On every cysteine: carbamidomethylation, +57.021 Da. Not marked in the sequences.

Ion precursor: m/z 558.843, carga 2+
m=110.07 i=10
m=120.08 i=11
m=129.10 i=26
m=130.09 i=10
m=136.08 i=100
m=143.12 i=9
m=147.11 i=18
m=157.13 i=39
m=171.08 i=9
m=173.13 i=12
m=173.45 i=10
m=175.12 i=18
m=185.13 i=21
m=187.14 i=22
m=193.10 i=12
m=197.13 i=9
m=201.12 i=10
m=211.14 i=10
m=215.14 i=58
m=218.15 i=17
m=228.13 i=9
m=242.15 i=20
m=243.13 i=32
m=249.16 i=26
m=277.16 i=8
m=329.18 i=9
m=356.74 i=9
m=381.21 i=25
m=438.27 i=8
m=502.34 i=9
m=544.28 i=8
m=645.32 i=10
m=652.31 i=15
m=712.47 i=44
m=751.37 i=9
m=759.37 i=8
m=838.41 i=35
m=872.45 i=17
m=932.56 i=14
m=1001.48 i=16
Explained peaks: Imm-Y (136.08), y6 (712.47), a2 (157.13), y1-H2O (129.10), b2 (185.13), b3 (242.15), y1 (147.11), y8 (932.56), y1-NH3 (130.09), y4 (502.34), y6 2+ (356.74), y7 2+ (438.27)
Top hit: ALGYPLLNKK 0.99
Modified residues: none
Chemical formula: C53H89N13O13
Calculated monoisotopic mass: 1115.6703 Da
Backbone bonds with an ion: 5 of 9
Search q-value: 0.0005
Source protein: Glycine--tRNA ligase alpha subunit (glyQ, Q8RH45)
Residues: 281-290
Observed mass: 1115.671 Da
Residues whose order the peaks leave open: A1-L2, P5-L6, L7-K9
Likely co-fragmented peptide: IELNTYYAK, 2+, precursor 557.79. Ions: y2 (218.15), b2 (243.13), y3 (381.21), y4 (544.28), y5 (645.32), y6 (759.37), y7 (872.45)

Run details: Organism of origin: Fusobacterium nucleatum subsp. nucleatum ATCC 23726. Recorded for this sample: strain: ATCC 23726; material: cells; genome: NZ_CP028109.1. Proteolytic enzyme: trypsin. Instrument = Orbitrap Fusion; fragmentation = HCD.